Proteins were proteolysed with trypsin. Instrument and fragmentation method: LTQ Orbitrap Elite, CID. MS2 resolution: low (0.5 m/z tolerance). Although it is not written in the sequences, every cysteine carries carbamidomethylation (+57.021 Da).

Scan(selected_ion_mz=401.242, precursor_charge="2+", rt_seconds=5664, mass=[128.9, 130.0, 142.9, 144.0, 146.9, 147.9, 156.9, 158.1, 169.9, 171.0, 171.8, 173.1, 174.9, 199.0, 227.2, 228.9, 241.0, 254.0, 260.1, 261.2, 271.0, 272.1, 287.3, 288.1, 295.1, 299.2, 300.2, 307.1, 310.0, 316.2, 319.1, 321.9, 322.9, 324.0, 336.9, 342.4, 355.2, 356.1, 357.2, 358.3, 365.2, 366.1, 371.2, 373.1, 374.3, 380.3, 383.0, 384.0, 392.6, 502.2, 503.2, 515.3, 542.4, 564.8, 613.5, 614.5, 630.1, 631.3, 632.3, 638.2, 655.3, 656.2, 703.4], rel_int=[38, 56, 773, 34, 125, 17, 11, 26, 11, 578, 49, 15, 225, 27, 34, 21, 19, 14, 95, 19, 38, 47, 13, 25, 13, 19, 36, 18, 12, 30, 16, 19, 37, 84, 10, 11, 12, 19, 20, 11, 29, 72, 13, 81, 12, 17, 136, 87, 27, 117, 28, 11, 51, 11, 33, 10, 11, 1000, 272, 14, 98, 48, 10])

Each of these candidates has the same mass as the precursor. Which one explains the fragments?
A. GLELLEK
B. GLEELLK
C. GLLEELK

Candidate B. The matched b and y ions number 8 for A, 10 for B and 8 for C.

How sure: confident
Identified fragments: 130.0 y_1-17, 142.9 a_2, 146.9 y_1, 171.0 b_2, 260.1 y_2, 272.1 a_3, 300.2 b_3, 316.2 y_5(2+), 373.1 y_3, 374.3 y_3 iso1, 502.2 y_4, 503.2 y_4 iso1, 631.3 y_5, 632.3 y_5 iso1, 655.3 b_6, 656.2 b_6 iso1